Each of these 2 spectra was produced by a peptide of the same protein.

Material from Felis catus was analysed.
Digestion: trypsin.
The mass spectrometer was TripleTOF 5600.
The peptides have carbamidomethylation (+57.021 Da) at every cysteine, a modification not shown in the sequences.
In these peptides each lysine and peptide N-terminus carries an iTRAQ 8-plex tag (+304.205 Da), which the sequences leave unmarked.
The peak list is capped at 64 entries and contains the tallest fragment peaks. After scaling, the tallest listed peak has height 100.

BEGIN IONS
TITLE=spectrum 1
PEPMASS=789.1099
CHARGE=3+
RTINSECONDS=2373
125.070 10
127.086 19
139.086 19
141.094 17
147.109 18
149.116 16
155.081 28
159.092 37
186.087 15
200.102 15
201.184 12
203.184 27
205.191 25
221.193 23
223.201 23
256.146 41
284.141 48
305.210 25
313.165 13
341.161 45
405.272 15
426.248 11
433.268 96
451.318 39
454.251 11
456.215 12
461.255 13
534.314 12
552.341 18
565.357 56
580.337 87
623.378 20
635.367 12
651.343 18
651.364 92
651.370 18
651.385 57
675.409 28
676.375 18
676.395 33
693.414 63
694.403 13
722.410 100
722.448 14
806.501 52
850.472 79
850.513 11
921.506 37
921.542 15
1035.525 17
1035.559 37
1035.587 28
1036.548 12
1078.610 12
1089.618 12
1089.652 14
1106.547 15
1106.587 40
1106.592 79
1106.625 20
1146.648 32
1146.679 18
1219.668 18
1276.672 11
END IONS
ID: QFAAQANAIGPWIQNK
Match probability: 99%
Runners-up: n/a
Ion assignments: 451.318 is y1; 565.357 is y2; 693.414 is y3; 806.501 is y4; 1089.652 is y6; 1146.648 is y7; 433.268 is b1; 580.337 is b2; 651.370 is b3; 722.410 is b4; 850.472 is b5; 921.506 is b6; 1035.559 is b7; 1106.592 is b8; 1219.668 is b9; 1276.672 is b10; 675.409 is y3-H2O; 676.395 is y3-NH3; 405.272 is a1; 552.341 is a2; 623.378 is a3; 127.086 is internal-GP-CO; 155.081 is internal-GP; 186.087 is internal-AN; 200.102 is internal-AQ; 341.161 is internal-GPW; 159.092 is W immonium; 305.210 is intact tag

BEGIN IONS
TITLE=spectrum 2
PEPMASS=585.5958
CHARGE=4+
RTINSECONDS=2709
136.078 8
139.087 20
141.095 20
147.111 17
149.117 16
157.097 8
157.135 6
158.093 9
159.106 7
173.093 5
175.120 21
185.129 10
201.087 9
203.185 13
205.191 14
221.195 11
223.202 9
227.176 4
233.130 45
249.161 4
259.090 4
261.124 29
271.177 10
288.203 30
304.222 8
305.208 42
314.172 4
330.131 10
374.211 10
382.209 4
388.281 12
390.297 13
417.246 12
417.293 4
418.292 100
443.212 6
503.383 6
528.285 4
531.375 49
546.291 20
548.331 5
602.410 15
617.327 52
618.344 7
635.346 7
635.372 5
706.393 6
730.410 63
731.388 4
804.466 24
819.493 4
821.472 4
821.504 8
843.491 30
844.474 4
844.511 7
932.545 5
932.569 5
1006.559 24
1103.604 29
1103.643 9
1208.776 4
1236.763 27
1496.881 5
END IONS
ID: ILASDKPYILAEELR
Match probability: 99%
Runners-up: n/a
Ion assignments: 175.120 is y1; 288.203 is y2; 417.246 is y3; 546.291 is y4; 617.327 is y5; 730.410 is y6; 843.491 is y7; 1006.559 is y8; 1103.604 is y9; 418.292 is b1; 531.375 is b2; 602.410 is b3; 804.466 is b5; 1236.763 is b6; 1496.881 is b8; 158.093 is y1-NH3; 271.177 is y2-NH3; 528.285 is y4-H2O; 390.297 is a1; 503.383 is a2; 1208.776 is a6; 157.135 is internal-LA-CO; 173.093 is internal-AE-CO; 185.129 is internal-LA; 201.087 is internal-AE; 227.176 is internal-IL; 233.130 is internal-PY-CO; 259.090 is internal-EE; 261.124 is internal-PY; 314.172 is internal-LAE; 330.131 is internal-AEE; 443.212 is internal-LAEE; 548.331 is internal-DK; 136.078 is Y immonium

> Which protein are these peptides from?
Actinin alpha 2 (ACTN2, A0ABI7XGL5).

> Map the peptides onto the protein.
QFAAQANAIGPWIQNK (641-656), ILASDKPYILAEELR (837-851).

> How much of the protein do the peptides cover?
3% of the protein: 31 of 894 residues.